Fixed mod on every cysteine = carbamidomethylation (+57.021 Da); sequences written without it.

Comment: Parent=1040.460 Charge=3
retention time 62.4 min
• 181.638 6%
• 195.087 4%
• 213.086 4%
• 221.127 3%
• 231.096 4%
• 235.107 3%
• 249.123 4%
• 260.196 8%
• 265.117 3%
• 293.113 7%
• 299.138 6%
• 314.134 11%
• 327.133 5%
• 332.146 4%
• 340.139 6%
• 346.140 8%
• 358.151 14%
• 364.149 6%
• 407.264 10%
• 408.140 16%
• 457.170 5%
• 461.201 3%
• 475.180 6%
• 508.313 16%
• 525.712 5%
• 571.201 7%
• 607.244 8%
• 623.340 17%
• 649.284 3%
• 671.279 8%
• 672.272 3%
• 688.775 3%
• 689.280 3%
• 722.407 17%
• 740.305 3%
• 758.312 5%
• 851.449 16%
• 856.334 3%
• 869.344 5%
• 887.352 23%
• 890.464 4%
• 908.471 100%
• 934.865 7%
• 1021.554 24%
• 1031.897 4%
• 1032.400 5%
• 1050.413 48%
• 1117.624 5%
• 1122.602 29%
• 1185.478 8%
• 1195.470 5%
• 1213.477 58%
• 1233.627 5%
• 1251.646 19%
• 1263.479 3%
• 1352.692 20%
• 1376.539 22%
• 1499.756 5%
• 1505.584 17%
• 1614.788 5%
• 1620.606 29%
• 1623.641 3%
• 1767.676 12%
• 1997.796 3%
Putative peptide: HGYPSESEYYYEDFTETLGEVDTFLK - near certain, 99%
Matched intensity: 92%
Neutral mass: 3118.358 Da
Order not fixed by the main ion series: H1-G2, P4-E6, L25-K26
Peak labels: b2 at 195.087, int(TE-18) at 213.086, int(FT-28) at 221.127, int(TE) at 231.096, int(FT) at 249.123, y2 at 260.196, int(EY-28) at 265.117, int(EY) at 293.113, int(PSE) at 314.134, b6-18^2 at 327.133, int(TET) at 332.146, b3-18 at 340.139, int(DFT-18) at 346.140, b3 at 358.151, int(DFT) at 364.149, y3 at 407.264, int(YED) at 408.140, y4 at 508.313, b9^2 at 525.712, int(YYED) at 571.201, b10^2 at 607.244, y5 at 623.340, b6 at 671.279, b11^2 at 688.775, b11^2 iso1 at 689.280, y6 at 722.407, b7-18 at 740.305, b7 at 758.312, y7 at 851.449, b8-18 at 869.344, b8 at 887.352, y8-18 at 890.464, y8 at 908.471, b15^2 at 934.865, y9 at 1021.554, b9-18 at 1032.400, b9 at 1050.413, y10 at 1122.602, a10 at 1185.478, b10-18 at 1195.470, b10 at 1213.477, y11-18 at 1233.627, y11 at 1251.646, y12 at 1352.692, b11 at 1376.539, y13 at 1499.756, b12 at 1505.584, y14 at 1614.788, b13 at 1620.606, b14 at 1767.676

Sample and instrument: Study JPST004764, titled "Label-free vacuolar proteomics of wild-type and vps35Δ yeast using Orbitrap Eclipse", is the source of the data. The biological material was derived from Saccharomyces cerevisiae. Recorded for this sample: strain: BY4741; material: isolated vacuoles; genotype: vps35 deletion; time: stationary phase. Enzymatic digestion was performed using trypsin. The mass spectrometer used was Orbitrap Eclipse, with HCD as the fragmentation method.